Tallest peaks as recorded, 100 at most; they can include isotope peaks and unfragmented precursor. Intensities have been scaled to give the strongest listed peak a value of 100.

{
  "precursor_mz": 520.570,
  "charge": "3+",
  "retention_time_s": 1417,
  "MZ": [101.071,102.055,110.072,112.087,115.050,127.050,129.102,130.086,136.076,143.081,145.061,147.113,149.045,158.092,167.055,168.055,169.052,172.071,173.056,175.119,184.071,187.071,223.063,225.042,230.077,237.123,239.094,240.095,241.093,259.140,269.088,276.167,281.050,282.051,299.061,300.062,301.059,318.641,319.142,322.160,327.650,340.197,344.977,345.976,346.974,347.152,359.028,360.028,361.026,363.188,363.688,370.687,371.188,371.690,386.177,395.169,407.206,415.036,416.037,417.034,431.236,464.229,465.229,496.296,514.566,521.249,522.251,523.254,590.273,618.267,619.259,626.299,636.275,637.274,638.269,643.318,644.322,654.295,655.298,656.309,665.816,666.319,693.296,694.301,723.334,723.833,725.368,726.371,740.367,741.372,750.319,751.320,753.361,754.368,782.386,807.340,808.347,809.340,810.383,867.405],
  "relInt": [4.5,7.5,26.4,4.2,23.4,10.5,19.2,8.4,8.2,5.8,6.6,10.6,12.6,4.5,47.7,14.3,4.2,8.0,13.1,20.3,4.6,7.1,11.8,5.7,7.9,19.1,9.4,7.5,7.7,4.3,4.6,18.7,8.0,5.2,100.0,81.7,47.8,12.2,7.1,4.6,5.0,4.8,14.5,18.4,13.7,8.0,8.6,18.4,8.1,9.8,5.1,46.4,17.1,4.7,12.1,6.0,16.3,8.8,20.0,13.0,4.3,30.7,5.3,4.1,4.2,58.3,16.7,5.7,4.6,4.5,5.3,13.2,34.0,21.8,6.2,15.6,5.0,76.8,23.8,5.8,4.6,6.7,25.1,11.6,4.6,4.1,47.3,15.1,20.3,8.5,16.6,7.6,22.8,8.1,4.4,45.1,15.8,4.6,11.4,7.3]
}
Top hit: NDRPGGGVGGGN(deam)GGMTR
Match confidence: fairly high, 90%
Lower-ranked matches: none
Intensity explained: 40%; Measured neutral mass: 1558.688 Da; Residues whose order the peaks leave open: P4-G7, N12-G13
Peak identities: b7 (654.295), a8 (725.368), y9 (807.340), y6 (636.275), y4 (464.229), y7 (693.296), b7 isotope (655.298), b8 (753.361), y6 isotope (637.274), y1 (175.119), y2 (276.167), y8 (750.319), y3 (407.206), y9 isotope (808.347), a8 isotope (726.371), a7 (626.299), y6^2 (318.641), b3 (386.177), y7 isotope (694.301), b9 (810.383), b8 isotope (754.368), y7^2 (347.152), internal-GGG (172.071), b2 (230.077), y8 isotope (751.320), b10 (867.405), y6^2 isotope (319.142), y15^2 isotope (666.319), y9-H2O^2 (395.169), y4 isotope (465.229), b7^2 (327.650), y15^2 (665.816), y16^2 (723.334), y6-H2O (618.267), y1-NH3 (158.092), a9 (782.386), y2-NH3 (259.140), prec-H2O^3 (514.566), imm R-NH3 (112.087), y16^2 isotope (723.833)

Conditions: This sample is of Drosophila melanogaster origin. Protein cleavage by trypsin. The fragmentation method was HCD, and the measurements were made on Q Exactive.